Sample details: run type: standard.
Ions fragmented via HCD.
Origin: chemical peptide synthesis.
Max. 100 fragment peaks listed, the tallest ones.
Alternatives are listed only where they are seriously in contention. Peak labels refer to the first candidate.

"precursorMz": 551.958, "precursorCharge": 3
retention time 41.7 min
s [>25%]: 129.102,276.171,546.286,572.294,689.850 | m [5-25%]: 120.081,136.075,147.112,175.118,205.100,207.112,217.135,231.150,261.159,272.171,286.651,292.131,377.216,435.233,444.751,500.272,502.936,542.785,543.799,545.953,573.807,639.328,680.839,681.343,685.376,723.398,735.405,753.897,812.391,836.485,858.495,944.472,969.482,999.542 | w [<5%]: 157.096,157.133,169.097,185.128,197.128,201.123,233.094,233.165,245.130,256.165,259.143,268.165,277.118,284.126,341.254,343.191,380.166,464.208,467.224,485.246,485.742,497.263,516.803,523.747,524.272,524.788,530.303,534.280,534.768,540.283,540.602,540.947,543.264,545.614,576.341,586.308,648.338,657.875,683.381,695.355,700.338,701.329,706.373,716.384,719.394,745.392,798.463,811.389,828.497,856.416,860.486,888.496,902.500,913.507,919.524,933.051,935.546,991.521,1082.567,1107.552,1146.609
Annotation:
  175.118 y1
  272.171 y2
  435.233 y3
  572.294 y4
  286.651 y4^2
  685.376 y5
  343.191 y5^2
  798.463 y6
  999.542 y8
  500.272 y8^2
  1146.609 y9
  573.807 y9^2
  639.328 y10^2
  689.850 y11^2
  753.897 y12^2
  502.936 y12^3
  276.171 b2
  377.216 b3
  969.482 b8
  485.246 b8^2
  1082.567 b9
  680.839 y11-H2O^2
  681.343 y11-NH3^2
  745.392 y12-NH3^2
  259.143 b2-NH3
  545.953 precursor-H2O^3
  546.286 precursor-NH3^3
  205.100 internal TM-CO
  233.094 internal TM
  380.166 internal TMF
  120.081 imm F
  136.075 imm Y
Putative peptide: FKTMFSNLIHYPR, probability 0.99
Molecular formula: C78H116N20O18S
Bond coverage: 11 of 12